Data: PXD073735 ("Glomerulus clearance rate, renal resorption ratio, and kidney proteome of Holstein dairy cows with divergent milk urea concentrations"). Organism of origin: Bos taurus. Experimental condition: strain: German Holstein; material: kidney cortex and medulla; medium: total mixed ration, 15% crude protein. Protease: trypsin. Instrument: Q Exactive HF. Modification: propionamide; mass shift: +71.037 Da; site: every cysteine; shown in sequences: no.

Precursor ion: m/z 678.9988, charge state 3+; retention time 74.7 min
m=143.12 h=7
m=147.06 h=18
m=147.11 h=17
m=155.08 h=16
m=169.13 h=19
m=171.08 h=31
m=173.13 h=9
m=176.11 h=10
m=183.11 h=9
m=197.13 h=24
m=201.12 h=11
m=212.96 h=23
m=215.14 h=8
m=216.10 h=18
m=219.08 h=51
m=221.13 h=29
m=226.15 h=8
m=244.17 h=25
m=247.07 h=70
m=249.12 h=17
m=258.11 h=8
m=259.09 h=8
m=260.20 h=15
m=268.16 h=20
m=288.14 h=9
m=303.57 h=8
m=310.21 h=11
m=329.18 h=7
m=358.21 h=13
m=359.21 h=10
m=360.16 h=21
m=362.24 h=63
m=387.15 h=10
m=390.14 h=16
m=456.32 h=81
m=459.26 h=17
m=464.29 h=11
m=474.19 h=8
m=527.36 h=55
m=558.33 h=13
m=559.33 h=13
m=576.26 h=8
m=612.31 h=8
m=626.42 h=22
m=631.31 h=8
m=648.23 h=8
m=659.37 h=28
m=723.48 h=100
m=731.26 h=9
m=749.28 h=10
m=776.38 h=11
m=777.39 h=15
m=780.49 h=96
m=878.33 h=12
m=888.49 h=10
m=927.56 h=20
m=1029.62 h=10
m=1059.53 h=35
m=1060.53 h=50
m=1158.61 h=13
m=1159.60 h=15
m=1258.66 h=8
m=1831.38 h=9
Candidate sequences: {"DMLCSQEETFGPVAPVIK": "almost certain"}
Modified residues: only the fixed ones | Molecular formula: C89H143N21O29S2 | Theoretical neutral mass: 2033.9802 Da | Bond coverage: 11 of 17 | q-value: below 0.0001 | From protein: Succinate-semialdehyde dehydrogenase (ALDH5A1, A0AAA9TXM1) | Location: 422-439 | Organism: Bos taurus | Order not fixed by the main ion series: D1-M2, C4-E7, E8-T9, P15-V16
Ion assignments:
- y7, 723.48
- y8, 780.49
- y4, 456.32
- b2, 247.07
- y7++, 362.24
- y5, 527.36
- a2, 219.08
- internal-TF-CO, 221.13
- internal-PV, 197.13
- y6, 626.42
- b3, 360.16
- y9, 927.56
- internal-PVA, 268.16
- internal-PV-CO, 169.13
- internal-SQ, 216.10
- internal-TF, 249.12
- y1, 147.11
- internal-GP, 155.08
- internal-CSQ, 390.14
- y2, 260.20
- b7, 878.33
- internal-PVI, 310.21
- y9++, 464.29
- internal-QEE, 387.15
- internal-LC, 288.14
- internal-SQEE, 474.19
- internal-EE, 259.09
- internal-QE, 258.11